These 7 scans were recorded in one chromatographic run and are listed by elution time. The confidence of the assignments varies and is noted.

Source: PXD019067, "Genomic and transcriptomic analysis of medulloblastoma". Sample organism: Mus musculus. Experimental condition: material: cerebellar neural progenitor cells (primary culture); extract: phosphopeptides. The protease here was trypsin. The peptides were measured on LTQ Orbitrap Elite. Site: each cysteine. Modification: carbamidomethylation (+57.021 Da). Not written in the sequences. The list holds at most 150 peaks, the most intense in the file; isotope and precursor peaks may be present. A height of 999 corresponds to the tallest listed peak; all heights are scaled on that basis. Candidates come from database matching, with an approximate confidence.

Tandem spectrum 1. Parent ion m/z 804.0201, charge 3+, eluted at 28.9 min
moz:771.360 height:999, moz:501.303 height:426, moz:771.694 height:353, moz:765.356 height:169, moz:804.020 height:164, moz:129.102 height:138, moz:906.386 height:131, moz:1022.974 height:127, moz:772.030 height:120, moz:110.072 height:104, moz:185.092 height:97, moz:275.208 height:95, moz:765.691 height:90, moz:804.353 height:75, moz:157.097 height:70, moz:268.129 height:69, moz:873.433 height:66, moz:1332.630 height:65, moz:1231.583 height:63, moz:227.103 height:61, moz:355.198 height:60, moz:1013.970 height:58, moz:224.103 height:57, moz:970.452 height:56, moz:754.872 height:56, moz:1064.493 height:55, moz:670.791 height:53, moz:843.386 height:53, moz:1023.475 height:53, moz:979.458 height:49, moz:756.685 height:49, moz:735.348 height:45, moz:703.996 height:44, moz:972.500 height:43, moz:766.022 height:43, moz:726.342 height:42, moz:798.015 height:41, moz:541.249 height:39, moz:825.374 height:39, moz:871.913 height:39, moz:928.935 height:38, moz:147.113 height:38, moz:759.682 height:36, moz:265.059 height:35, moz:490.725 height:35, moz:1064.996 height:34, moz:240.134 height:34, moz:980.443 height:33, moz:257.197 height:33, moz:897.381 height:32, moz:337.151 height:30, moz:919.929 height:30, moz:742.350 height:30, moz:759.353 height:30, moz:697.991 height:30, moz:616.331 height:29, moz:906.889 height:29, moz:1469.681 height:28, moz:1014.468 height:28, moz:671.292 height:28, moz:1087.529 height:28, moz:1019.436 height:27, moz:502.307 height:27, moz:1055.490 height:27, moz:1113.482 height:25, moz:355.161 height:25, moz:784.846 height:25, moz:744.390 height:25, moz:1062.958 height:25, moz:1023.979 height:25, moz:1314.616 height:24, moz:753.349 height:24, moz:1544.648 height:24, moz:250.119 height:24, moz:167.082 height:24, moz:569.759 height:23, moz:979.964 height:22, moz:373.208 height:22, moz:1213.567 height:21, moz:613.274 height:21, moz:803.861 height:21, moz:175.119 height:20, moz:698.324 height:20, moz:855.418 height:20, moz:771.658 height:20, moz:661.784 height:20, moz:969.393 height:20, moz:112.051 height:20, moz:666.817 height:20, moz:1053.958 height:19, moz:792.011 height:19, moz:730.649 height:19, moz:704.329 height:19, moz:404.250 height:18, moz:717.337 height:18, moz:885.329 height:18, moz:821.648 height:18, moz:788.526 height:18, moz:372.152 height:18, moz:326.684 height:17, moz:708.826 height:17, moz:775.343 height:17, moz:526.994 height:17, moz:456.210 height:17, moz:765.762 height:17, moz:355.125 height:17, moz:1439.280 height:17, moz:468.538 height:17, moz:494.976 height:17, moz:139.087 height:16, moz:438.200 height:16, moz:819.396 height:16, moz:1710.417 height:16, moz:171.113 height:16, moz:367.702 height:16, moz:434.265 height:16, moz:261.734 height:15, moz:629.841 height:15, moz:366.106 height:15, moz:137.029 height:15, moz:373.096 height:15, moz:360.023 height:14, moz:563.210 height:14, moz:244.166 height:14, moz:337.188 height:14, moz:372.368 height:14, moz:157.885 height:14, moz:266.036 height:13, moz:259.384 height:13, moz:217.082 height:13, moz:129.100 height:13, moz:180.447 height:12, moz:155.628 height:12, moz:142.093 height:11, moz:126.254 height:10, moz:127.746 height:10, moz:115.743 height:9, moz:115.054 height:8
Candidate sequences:
1. SPTS(ph)TNSSVHTGSDVEQDPEKK	possible, 40%
2. SPTSTNSS(ph)VHTGSDVEQDPEKK	unlikely, 20%
3. SPTST(ph)NSSVHTGSDVEQDPEKK	unlikely, 20%
4. SPT(ph)STNSSVHTGSDVEQDPEKK	unlikely, 10%
The fragments leave the site open.
Interpreted peaks for the first candidate:
imm H: 110.072
y1-H2O: 129.102
y1: 147.113
a2: 157.097
b2-H2O: 167.082
b2: 185.092
int PE: 227.103
y2-H2O: 257.197
b3-H2O: 268.129
y2: 275.208
int PEK-H2O: 337.188
b4-H3PO4: 355.161
int PEK: 355.198
int PTS(ph): 366.106
y3: 404.250
b5-H3PO4: 456.210
b10-H3PO4(2+): 490.725
y4: 501.303
y4 isotope: 502.307
b11-H3PO4(2+): 541.249
b12-H3PO4(2+): 569.759
b13-H3PO4(2+): 613.274
y5: 616.331
y12(2+): 666.817
b14-H3PO4(2+): 670.791
b14-H3PO4(2+) isotope: 671.292
y13-H2O(2+): 726.342
y13(2+): 735.348
y6: 744.390
prec-H3PO4(3+): 771.360
prec-H3PO4(3+) isotope: 771.694
prec-H3PO4(3+) 2nd isotope: 772.030
b16-H3PO4(2+): 784.846
prec-H2O(3+): 798.015
prec(3+): 804.020
prec(3+) isotope: 804.353
y15-H2O(2+): 819.396
b9-H3PO4: 843.386
y7-H2O: 855.418
y16(2+): 871.913
y7: 873.433
b18-H3PO4(2+): 906.386
b18-H3PO4(2+) isotope: 906.889
y17-H2O(2+): 919.929
y17(2+): 928.935
y18-H2O(2+): 970.452
y8: 972.500
y18(2+): 979.458
y18(2+) isotope: 979.964
b10-H3PO4: 980.443
y19-H3PO4(2+): 1013.970
y19-H3PO4(2+) isotope: 1014.468
b20-H3PO4(2+): 1019.436
y19-H2O(2+): 1053.958
y19(2+): 1062.958
y20-H3PO4(2+): 1064.493
y20-H3PO4(2+) isotope: 1064.996
y9: 1087.529
y20(2+): 1113.482
y11-H2O: 1213.567
y11: 1231.583
y12-H2O: 1314.616
y12: 1332.630
y13: 1469.681

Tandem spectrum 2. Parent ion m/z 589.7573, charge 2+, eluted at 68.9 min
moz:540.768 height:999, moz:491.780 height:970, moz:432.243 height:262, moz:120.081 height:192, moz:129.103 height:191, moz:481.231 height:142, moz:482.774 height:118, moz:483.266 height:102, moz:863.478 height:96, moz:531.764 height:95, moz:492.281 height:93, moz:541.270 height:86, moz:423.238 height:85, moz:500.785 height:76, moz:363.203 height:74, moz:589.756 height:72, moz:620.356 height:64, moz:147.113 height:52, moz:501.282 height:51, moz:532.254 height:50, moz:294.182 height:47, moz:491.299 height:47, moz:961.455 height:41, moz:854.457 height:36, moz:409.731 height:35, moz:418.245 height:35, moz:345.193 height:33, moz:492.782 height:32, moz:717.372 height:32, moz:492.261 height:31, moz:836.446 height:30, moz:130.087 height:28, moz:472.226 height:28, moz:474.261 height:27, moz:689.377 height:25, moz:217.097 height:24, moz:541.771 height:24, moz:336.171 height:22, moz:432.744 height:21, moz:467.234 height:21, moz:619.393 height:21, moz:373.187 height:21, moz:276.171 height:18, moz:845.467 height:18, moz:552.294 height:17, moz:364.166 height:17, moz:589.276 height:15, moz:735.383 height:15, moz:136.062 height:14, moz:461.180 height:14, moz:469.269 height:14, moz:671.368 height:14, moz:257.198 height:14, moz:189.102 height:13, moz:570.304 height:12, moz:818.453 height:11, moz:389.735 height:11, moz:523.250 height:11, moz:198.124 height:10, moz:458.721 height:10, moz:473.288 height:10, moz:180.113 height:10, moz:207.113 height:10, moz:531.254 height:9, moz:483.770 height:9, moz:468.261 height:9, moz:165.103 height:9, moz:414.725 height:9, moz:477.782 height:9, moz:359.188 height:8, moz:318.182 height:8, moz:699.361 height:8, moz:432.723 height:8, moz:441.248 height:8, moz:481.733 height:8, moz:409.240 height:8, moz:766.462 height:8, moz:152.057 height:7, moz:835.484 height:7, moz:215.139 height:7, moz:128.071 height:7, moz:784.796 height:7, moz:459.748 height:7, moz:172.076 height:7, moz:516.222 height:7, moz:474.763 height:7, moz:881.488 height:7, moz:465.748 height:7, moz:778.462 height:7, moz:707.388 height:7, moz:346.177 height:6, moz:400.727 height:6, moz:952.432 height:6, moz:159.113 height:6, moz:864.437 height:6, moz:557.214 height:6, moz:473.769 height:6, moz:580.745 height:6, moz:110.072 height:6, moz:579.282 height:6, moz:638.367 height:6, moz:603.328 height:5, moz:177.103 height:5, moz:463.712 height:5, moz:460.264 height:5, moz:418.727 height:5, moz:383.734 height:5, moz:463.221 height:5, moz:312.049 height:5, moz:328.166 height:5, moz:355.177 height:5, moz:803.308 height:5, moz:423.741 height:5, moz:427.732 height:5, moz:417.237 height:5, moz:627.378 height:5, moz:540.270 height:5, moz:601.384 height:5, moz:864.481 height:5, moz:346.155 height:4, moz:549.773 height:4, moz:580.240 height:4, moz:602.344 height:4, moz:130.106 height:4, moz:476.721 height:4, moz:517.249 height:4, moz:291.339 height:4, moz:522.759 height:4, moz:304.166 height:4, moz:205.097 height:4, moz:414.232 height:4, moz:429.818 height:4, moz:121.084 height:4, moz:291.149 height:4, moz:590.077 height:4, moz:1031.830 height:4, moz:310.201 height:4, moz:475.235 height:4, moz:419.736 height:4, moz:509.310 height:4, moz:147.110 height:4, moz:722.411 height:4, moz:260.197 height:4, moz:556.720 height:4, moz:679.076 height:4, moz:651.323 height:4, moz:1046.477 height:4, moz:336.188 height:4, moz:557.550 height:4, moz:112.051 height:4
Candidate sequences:
1. FS(ph)FKKS(ph)FK	confident, 99%
Mods: phosphorylation on S2 and phosphorylation on S6
Mass error: +2.2 ppm
Explained intensity: 40%
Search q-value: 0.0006
Interpreted peaks:
imm F: 120.081
imm F isotope: 121.084
y1-H2O: 129.103
y1-NH3: 130.087
y1-H2O isotope: 130.106
y1: 147.113
b2-H3PO4: 217.097
y2-H2O: 276.171
y2: 294.182
y5-H3PO4(2+): 310.201
y5(2+): 359.188
y3-H3PO4: 363.203
b3-H3PO4: 364.166
y6-H3PO4(2+): 383.734
y6(2+): 432.723
y3: 461.180
y7-H3PO4(2+): 467.234
y4-H3PO4: 491.299
b4-H3PO4: 492.261
y7(2+): 516.222
prec-H3PO4(2+): 540.768
prec-H3PO4(2+) isotope: 541.270
prec-H3PO4(2+) 2nd isotope: 541.771
prec-H2O(2+): 580.745
prec(2+): 589.756
y5-H3PO4: 619.393
b5-H3PO4: 620.356
y5-H2O: 699.361
y5: 717.372
y6-H3PO4: 766.462
y6: 864.437

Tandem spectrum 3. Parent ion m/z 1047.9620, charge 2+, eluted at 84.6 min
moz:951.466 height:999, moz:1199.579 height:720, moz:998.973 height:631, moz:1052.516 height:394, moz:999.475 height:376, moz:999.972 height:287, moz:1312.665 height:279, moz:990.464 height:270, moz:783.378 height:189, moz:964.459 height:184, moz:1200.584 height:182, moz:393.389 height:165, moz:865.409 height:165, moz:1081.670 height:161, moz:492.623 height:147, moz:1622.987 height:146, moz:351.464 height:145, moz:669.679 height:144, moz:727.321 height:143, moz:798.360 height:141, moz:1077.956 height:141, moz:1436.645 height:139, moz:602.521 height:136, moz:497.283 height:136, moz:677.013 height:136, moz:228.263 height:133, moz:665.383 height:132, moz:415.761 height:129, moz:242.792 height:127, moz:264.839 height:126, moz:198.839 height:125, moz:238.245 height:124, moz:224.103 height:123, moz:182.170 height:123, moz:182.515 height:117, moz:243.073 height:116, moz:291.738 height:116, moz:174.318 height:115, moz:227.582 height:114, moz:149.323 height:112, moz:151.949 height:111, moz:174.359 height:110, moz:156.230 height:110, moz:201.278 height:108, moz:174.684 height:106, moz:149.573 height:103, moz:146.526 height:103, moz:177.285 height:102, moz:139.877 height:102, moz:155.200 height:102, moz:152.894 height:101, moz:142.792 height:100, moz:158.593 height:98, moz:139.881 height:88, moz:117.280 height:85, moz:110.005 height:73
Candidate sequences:
1. S(ph)PTNSSEIFTPAHEENVR	probable, 90%
Mods: phosphorylation on S1
Mass error: +1.9 ppm
Explained intensity: 46%
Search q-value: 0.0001
Interpreted peaks:
y6: 783.378
b8-H3PO4: 798.360
y15(2+): 865.409
y8: 951.466
y17(2+): 964.459
prec-H3PO4(2+): 998.973
prec-H3PO4(2+) isotope: 999.475
prec-H3PO4(2+) 2nd isotope: 999.972
y9: 1052.516
y10: 1199.579
y10 isotope: 1200.584
y11: 1312.665

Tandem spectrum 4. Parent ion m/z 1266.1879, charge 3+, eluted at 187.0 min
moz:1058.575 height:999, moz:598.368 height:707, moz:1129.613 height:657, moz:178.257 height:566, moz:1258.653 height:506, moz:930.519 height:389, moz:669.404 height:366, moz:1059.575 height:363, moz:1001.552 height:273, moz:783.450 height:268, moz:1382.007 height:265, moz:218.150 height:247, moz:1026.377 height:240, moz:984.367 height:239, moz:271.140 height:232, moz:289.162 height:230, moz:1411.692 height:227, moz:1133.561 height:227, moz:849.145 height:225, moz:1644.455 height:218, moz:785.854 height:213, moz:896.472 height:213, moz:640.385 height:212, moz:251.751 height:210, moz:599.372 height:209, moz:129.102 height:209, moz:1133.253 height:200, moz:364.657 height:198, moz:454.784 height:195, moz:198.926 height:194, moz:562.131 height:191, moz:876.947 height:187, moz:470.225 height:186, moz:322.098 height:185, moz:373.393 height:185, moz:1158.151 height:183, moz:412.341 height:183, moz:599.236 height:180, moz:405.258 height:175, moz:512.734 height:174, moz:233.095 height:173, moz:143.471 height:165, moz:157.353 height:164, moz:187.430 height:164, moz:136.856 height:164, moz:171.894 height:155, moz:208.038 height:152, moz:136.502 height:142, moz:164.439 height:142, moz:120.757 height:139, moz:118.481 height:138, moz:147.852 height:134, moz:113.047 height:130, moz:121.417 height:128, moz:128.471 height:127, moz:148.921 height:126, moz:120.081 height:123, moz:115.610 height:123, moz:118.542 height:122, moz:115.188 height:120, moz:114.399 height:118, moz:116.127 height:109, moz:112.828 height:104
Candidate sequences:
1. GVNFAEEPMRS(ph)DS(ph)ENGEEEEAAEAGAFNAPVINR	probable, 90%
Mods: phosphorylation on S11 and phosphorylation on S13
Mass error: +0.6 ppm
Explained intensity: 38%
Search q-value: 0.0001
Interpreted peaks:
imm F: 120.081
a2: 129.102
b3: 271.140
y2: 289.162
y5: 598.368
y5 isotope: 599.372
y6: 669.404
y7: 783.450
y8: 930.519
y9: 1001.552
y10: 1058.575
y10 isotope: 1059.575
y11: 1129.613
y12: 1258.653

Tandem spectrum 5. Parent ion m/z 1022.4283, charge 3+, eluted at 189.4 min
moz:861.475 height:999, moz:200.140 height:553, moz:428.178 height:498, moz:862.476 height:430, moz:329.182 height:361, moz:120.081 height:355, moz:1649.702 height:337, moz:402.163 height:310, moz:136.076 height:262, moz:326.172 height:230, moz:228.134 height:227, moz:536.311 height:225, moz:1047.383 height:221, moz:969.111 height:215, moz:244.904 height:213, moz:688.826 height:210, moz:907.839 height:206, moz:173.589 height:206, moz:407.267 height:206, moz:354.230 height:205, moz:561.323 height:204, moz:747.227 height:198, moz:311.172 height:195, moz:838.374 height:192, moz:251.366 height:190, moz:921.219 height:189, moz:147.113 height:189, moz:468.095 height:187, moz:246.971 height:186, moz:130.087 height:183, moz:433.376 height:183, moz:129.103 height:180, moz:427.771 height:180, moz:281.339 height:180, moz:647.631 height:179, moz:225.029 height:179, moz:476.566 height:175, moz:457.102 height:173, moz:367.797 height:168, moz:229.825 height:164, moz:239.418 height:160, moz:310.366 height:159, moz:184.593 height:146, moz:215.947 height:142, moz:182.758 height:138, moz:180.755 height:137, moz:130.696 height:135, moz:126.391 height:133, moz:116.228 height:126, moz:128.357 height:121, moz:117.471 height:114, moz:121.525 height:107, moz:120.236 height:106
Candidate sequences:
1. NLTANDPSQDYVAS(ph)DCEEDPEVEFLK	likely, 65%
2. NLTANDPS(ph)QDYVASDCEEDPEVEFLK	unlikely, 20%
3. NLTANDPSQDY(ph)VASDCEEDPEVEFLK	unlikely, 5%
The fragments leave the site open.
Interpreted peaks for the first candidate:
imm F: 120.081
y1-H2O: 129.103
y1-NH3: 130.087
imm Y: 136.076
y1: 147.113
a2: 200.140
b2: 228.134
b3-H2O: 311.172
int PEV: 326.172
b3: 329.182
int TAND: 402.163
y3: 407.267
int DPSQ: 428.178
y4: 536.311
y7: 861.475
y7 isotope: 862.476
y14-H3PO4: 1649.702

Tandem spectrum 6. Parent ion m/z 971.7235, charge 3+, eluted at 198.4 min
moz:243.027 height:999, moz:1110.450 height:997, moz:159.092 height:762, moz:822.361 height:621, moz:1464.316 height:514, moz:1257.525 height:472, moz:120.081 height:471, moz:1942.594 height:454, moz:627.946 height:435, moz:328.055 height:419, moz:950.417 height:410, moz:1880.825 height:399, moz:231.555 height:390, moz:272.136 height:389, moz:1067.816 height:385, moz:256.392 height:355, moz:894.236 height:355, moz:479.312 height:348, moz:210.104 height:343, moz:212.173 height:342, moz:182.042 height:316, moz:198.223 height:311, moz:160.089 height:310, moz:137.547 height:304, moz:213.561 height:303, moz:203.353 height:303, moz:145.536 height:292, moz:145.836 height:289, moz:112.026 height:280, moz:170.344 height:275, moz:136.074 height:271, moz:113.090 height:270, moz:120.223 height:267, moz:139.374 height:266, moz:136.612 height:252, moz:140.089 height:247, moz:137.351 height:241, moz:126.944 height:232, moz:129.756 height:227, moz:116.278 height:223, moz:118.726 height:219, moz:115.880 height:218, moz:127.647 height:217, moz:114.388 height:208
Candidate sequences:
1. TSAFS(ph)PPGSCTPAEWFCQTDTSENR	possible, 40%
2. TS(ph)AFSPPGSCTPAEWFCQTDTSENR	unlikely, 10%
3. TSAFSPPGSCT(ph)PAEWFCQTDTSENR	unlikely, 5%
The fragments leave the site open.
Interpreted peaks for the first candidate:
imm F: 120.081
imm W: 159.092
y2-NH3: 272.136
y7: 822.361
y8: 950.417
y9: 1110.450
y10: 1257.525

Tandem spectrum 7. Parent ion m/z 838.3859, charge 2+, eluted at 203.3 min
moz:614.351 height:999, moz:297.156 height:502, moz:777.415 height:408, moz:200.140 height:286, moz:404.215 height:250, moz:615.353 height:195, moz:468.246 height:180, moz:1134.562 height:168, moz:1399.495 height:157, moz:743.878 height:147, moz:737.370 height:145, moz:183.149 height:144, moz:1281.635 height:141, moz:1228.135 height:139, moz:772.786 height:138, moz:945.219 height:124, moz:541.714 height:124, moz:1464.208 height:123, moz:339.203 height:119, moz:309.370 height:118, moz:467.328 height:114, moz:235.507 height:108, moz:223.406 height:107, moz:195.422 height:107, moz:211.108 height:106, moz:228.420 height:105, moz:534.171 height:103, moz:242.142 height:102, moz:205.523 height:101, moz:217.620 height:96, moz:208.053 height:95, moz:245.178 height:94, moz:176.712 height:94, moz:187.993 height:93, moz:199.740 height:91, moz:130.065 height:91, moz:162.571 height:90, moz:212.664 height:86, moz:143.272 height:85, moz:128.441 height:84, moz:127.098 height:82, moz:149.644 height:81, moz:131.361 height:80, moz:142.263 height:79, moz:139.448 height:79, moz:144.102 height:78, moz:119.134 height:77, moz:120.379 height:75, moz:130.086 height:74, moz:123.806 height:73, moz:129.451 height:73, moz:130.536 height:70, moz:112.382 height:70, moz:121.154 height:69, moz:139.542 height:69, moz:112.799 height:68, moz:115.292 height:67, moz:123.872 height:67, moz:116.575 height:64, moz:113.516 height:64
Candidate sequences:
1. NLS(ph)FDELYPLGAEK	probable, 90%
Mods: phosphorylation on S3
Mass error: +1.8 ppm
Explained intensity: 43%
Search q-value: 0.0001
Interpreted peaks:
y1-NH3: 130.086
a2: 200.140
b2-NH3: 211.108
b3-H3PO4: 297.156
int PLGA: 339.203
y4: 404.215
int PLGAE: 468.246
y6: 614.351
y6 isotope: 615.353
y7: 777.415
y10: 1134.562
y11: 1281.635